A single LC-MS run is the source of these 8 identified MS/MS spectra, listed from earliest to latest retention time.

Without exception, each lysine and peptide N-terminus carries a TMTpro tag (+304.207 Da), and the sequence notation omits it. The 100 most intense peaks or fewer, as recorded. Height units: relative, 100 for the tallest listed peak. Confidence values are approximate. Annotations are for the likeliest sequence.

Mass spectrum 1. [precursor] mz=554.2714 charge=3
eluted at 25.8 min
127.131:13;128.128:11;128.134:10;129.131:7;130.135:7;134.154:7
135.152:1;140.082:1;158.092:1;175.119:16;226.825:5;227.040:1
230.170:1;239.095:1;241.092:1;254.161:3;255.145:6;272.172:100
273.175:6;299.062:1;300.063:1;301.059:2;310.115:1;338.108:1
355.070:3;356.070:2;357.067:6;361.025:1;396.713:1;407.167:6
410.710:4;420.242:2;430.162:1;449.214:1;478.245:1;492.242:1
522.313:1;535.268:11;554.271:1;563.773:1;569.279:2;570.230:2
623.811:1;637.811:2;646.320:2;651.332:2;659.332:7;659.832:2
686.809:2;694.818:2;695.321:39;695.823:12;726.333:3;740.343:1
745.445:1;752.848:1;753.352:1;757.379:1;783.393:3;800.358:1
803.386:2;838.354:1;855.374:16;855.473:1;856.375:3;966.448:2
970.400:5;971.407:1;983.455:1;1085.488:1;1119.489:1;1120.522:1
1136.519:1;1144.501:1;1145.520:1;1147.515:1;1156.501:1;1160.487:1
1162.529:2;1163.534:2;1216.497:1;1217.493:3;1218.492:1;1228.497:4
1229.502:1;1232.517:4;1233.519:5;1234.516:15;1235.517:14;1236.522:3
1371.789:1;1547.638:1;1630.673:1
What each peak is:
- y1+, 175.119
- y2+, 272.172
- y9++, 563.773
- b1+, 420.242
- b2+, 535.268
- b4++, 410.710
- b5++, 492.242
- b7++, 569.279
- b8++, 637.811
- b9++, 695.321
- y1-NH3+, 158.092
- y2-H2O+, 254.161
- y2-NH3+, 255.145
- b4-NH3+, 803.386
- b5-NH3+, 966.448
- b7-NH3+, 1120.522
- b9-NH3++, 686.809
- precursor+++, 554.271
- int. GHD, 310.115
- int. PGHD, 407.167
- int. ERY, 449.214
- reporter, 127.131
- reporter, 128.128
- reporter, 128.134
- reporter, 129.131
- reporter, 130.135
- reporter, 134.154
- reporter, 135.152
- y2+ isotope, 273.175
- b9++ isotope, 695.823
Call: DDERYPGHDPR
Confidence: 0.99
Runners-up: none close

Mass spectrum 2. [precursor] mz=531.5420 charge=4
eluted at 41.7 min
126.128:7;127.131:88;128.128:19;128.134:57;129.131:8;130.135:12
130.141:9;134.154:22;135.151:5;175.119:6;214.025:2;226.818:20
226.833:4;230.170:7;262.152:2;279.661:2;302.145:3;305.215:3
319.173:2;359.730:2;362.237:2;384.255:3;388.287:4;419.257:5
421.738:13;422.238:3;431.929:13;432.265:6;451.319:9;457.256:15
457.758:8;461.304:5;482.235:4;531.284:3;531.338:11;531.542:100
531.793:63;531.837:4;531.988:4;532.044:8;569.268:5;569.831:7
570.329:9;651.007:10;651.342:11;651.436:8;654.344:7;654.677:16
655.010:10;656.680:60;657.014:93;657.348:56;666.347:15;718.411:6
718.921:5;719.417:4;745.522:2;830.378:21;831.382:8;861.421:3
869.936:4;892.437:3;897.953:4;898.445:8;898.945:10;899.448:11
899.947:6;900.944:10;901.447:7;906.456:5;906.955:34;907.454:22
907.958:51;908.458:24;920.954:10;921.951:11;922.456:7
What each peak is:
- y1+, 175.119
- y2+, 262.152
- y3+, 319.173
- y4+, 482.235
- y5+, 569.268
- y7+, 830.378
- b1+, 362.237
- b2+, 461.304
- b6+++, 431.929
- y3-NH3+, 302.145
- precursor++++, 531.542
- whole tag, 305.215
- reporter, 126.128
- reporter, 127.131
- reporter, 128.128
- reporter, 128.134
- reporter, 129.131
- reporter, 130.135
- reporter, 130.141
- reporter, 134.154
- reporter, 135.151
- b6+++ isotope, 432.265
- precursor++++ isotope, 531.793
- precursor++++ 2nd isotope, 532.044
- y7+ isotope, 831.382
Call: GVERKDFNSYGSR
Confidence: 0.90
Runners-up: none close

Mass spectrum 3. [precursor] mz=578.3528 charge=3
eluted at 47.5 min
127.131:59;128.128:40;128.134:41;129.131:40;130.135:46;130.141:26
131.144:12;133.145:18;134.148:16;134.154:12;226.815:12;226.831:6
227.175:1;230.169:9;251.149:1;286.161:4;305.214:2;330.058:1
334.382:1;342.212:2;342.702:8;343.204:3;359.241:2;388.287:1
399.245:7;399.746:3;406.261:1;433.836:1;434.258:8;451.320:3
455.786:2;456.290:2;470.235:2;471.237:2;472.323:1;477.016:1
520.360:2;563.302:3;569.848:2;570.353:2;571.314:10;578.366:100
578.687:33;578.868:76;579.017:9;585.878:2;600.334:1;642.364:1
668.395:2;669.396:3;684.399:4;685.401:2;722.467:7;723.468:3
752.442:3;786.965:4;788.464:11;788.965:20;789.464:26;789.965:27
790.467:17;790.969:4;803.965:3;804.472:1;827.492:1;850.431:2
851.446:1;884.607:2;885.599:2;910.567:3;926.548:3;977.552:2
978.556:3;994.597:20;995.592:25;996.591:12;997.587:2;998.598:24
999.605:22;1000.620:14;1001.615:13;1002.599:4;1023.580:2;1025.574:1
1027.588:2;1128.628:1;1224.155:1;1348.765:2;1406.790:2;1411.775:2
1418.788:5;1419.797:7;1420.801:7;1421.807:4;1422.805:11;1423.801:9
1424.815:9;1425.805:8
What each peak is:
- y1+, 451.320
- y4++, 520.360
- y5++, 585.878
- b1+, 434.258
- b2+, 563.302
- b5+, 850.431
- a1+, 406.261
- whole tag, 305.214
- reporter, 127.131
- reporter, 128.128
- reporter, 128.134
- reporter, 129.131
- reporter, 130.135
- reporter, 130.141
- reporter, 131.144
- reporter, 133.145
- reporter, 134.148
- reporter, 134.154
Call: EEMGVKK
Confidence: 0.90
Runners-up: none close
Probable second peptide in the scan: EHILLAR/2 at m/z 578.36, with y3+ 359.241, y4+ 472.323, b2+ 571.314, b3+ 684.399, y6+ 722.467, b5+ 910.567

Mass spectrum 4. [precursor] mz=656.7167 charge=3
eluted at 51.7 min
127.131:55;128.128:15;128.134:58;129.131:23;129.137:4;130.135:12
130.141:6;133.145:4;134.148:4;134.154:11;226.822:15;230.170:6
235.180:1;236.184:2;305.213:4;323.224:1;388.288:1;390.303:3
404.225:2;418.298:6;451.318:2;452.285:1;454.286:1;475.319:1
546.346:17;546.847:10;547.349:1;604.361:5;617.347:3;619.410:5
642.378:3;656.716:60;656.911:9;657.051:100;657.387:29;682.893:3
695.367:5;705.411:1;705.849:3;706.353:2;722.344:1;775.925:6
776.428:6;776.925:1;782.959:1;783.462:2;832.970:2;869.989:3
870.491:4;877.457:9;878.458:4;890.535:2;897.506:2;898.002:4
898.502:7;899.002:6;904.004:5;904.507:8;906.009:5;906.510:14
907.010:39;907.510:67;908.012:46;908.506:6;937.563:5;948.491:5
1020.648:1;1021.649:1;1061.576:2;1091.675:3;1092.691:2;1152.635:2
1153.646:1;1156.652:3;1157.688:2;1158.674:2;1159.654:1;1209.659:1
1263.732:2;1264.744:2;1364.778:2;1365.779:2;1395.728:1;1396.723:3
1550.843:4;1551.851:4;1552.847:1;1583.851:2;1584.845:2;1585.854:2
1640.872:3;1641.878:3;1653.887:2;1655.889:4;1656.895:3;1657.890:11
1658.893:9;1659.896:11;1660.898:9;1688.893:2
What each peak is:
- y3+, 404.225
- y5++, 454.286
- y6+, 1020.648
- y7+, 1091.675
- y7++, 546.346
- y9+, 1263.732
- y10+, 1364.778
- y10++, 682.893
- y12+, 1550.843
- y12++, 775.925
- b1+, 418.298
- b2+, 475.319
- b3+, 604.361
- b4+, 705.411
- b6+, 877.457
- b7+, 948.491
- b8+, 1061.576
- b10++, 782.959
- b12++, 897.506
- y5-NH3+, 890.535
- a1+, 390.303
- precursor+++, 656.716
- whole tag, 305.213
- reporter, 127.131
- reporter, 128.128
- reporter, 128.134
- reporter, 129.131
- reporter, 129.137
- reporter, 130.135
- reporter, 130.141
- reporter, 133.145
- reporter, 134.148
- reporter, 134.154
- y7++ isotope, 546.847
- y7++ 2nd isotope, 547.349
- precursor+++ isotope, 657.051
- precursor+++ 2nd isotope, 657.387
- y12++ isotope, 776.428
- y12++ 2nd isotope, 776.925
- b10++ isotope, 783.462
- b6+ isotope, 878.458
- y6+ isotope, 1021.649
- y9+ isotope, 1264.744
- y10+ isotope, 1365.779
- y12+ isotope, 1551.851
- y12+ 2nd isotope, 1552.847
Call: LGETGDAIAKQTR
Confidence: 0.99
Runners-up: none close

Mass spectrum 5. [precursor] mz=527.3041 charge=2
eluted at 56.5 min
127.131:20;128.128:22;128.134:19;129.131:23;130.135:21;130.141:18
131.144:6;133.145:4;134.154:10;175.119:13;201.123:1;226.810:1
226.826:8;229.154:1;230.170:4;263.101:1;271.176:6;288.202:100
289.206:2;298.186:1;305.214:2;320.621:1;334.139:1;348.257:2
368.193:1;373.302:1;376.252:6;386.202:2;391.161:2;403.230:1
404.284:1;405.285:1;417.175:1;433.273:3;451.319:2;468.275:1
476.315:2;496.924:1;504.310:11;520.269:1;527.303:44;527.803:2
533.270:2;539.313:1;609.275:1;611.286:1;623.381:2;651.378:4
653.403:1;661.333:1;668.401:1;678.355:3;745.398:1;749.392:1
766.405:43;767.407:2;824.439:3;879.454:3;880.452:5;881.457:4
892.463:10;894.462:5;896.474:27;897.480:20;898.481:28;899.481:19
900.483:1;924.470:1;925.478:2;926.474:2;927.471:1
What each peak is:
- y1+, 175.119
- y2+, 288.202
- y3+, 403.230
- y6+, 678.355
- b1+, 376.252
- b2+, 433.273
- b3+, 504.310
- b4+, 651.378
- b5+, 766.405
- y2-NH3+, 271.176
- y3-NH3+, 386.202
- y4-NH3+, 533.270
- y6-NH3+, 661.333
- a1+, 348.257
- a3+, 476.315
- a4+, 623.381
- precursor++, 527.303
- int. FD, 263.101
- int. AFD, 334.139
- int. GAFD, 391.161
- whole tag, 305.214
- reporter, 127.131
- reporter, 128.128
- reporter, 128.134
- reporter, 129.131
- reporter, 130.135
- reporter, 130.141
- reporter, 131.144
- reporter, 133.145
- reporter, 134.154
- y2+ isotope, 289.206
- precursor++ isotope, 527.803
- b5+ isotope, 767.407
Call: AGAFDLR
Confidence: 0.99
Runners-up: none close

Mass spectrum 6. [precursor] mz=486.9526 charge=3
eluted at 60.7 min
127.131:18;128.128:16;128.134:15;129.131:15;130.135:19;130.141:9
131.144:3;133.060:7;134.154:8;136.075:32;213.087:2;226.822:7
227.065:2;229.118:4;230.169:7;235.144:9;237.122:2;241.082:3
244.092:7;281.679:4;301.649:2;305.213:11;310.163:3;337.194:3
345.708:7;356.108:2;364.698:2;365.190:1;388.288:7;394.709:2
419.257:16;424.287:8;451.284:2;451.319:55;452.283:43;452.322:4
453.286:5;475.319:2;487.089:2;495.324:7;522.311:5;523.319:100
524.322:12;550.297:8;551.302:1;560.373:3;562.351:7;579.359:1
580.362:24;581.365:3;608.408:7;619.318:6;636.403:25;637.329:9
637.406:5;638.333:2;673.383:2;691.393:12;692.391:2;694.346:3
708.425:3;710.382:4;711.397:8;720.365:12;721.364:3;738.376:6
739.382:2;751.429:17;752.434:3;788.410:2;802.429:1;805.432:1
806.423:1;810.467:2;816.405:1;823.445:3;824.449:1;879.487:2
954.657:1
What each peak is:
- y1+, 451.319
- y2+, 580.362
- y3+, 708.425
- y4+, 823.445
- b1+, 452.283
- b2+, 523.319
- b3+, 636.403
- b4+, 751.429
- b5+, 879.487
- y2-H2O+, 562.351
- y2-H2O++, 281.679
- y3-NH3+, 691.393
- y3-H2O++, 345.708
- y4-H2O+, 805.432
- y4-NH3+, 806.423
- a1+, 424.287
- a2+, 495.324
- a3+, 608.408
- int. ID, 229.118
- int. DQ, 244.092
- whole tag, 305.213
- reporter, 127.131
- reporter, 128.128
- reporter, 128.134
- reporter, 129.131
- reporter, 130.135
- reporter, 130.141
- reporter, 131.144
- reporter, 134.154
- y1+ isotope, 452.322
- b1+ isotope, 453.286
- b2+ isotope, 524.322
- y2+ isotope, 581.365
- b3+ isotope, 637.406
- y3-NH3+ isotope, 692.391
- b4+ isotope, 752.434
- y4+ isotope, 824.449
Call: FAIDQEK
Confidence: 0.99
Runners-up: none close

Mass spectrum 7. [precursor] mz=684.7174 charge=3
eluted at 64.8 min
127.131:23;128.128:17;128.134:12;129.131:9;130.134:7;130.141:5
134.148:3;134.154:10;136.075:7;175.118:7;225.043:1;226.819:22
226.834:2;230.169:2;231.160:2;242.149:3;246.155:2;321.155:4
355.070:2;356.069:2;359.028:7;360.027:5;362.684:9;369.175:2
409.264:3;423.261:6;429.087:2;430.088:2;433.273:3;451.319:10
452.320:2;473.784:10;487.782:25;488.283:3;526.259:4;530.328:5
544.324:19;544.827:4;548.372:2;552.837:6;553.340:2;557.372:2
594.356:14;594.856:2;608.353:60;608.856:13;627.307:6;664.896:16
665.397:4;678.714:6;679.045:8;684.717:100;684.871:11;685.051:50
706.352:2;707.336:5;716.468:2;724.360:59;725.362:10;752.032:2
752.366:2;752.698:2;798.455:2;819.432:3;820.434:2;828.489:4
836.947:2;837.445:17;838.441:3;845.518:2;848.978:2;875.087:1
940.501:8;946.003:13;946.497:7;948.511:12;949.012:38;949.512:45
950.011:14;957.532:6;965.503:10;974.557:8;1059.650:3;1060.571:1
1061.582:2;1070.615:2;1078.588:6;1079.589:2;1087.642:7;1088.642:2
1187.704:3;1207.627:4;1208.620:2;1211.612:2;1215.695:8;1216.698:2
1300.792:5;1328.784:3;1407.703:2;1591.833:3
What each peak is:
- y1+, 175.118
- y4+, 526.259
- y5+, 627.307
- y6+, 724.360
- y6++, 362.684
- y7+, 837.445
- y8+, 965.503
- y9+, 1078.588
- y10+, 1207.627
- y12+, 1407.703
- y14+, 1591.833
- b1++, 231.160
- b4+, 716.468
- b5+, 845.518
- b5++, 423.261
- b6+, 974.557
- b6++, 487.782
- b7+, 1087.642
- b7++, 544.324
- b8+, 1215.695
- b8++, 608.353
- b9+, 1328.784
- b9++, 664.896
- y2-NH3+, 321.155
- y6-H2O+, 706.352
- y6-NH3+, 707.336
- y7-H2O+, 819.432
- y9-H2O+, 1060.571
- b2-NH3+, 557.372
- b5-NH3+, 828.489
- b6-NH3+, 957.532
- b7-NH3+, 1070.615
- b12-H2O++, 798.455
- b13-H2O++, 848.978
- a7+, 1059.650
- a8+, 1187.704
- a9+, 1300.792
- precursor-H2O+++, 678.714
- precursor-NH3+++, 679.045
- precursor+++, 684.717
- int. LQ, 242.149
- Y immonium, 136.075
- reporter, 127.131
- reporter, 128.128
- reporter, 128.134
- reporter, 129.131
- reporter, 130.134
- reporter, 130.141
- reporter, 134.148
- reporter, 134.154
- b6++ isotope, 488.283
- b7++ isotope, 544.827
- b8++ isotope, 608.856
- b9++ isotope, 665.397
- precursor+++ isotope, 685.051
- y6+ isotope, 725.362
- y7-H2O+ isotope, 820.434
- y7+ isotope, 838.441
- y9+ isotope, 1079.589
- b7+ isotope, 1088.642
- y10+ isotope, 1208.620
- b8+ isotope, 1216.698
Call: RLAAEELQLPTSTYR
Confidence: 0.99
Runners-up: none close

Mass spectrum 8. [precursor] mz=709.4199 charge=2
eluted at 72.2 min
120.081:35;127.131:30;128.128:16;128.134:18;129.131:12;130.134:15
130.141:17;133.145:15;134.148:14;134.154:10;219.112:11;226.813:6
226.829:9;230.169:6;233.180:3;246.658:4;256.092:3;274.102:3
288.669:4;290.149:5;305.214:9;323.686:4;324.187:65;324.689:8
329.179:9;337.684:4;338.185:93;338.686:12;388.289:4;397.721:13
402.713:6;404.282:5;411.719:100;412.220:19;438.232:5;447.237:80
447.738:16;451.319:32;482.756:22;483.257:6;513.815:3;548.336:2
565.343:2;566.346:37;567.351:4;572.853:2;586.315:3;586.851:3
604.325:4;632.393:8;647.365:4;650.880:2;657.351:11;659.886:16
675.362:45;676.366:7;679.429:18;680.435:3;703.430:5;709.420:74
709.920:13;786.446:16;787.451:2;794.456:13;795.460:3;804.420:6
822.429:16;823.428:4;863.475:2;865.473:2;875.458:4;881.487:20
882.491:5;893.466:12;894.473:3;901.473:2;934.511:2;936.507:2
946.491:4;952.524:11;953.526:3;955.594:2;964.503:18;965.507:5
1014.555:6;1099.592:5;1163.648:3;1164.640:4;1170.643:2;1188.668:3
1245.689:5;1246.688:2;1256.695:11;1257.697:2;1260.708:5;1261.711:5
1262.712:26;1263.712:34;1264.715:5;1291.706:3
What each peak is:
- y7+, 786.446
- y8+, 901.473
- y9+, 1014.555
- b1+, 404.282
- b3+, 632.393
- b4+, 703.430
- b8++, 586.851
- b9++, 650.880
- b6-NH3+, 955.594
- b7-NH3++, 513.815
- precursor++, 709.420
- whole tag, 305.214
- reporter, 127.131
- reporter, 128.128
- reporter, 128.134
- reporter, 129.131
- reporter, 130.134
- reporter, 130.141
- reporter, 133.145
- reporter, 134.148
- reporter, 134.154
- precursor++ isotope, 709.920
- y7+ isotope, 787.451
Call: VIDALRAEQV
Confidence: 0.90
Runners-up: none close

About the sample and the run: The peptides come from proteins digested with trypsin. The instrument was Orbitrap Fusion Lumos.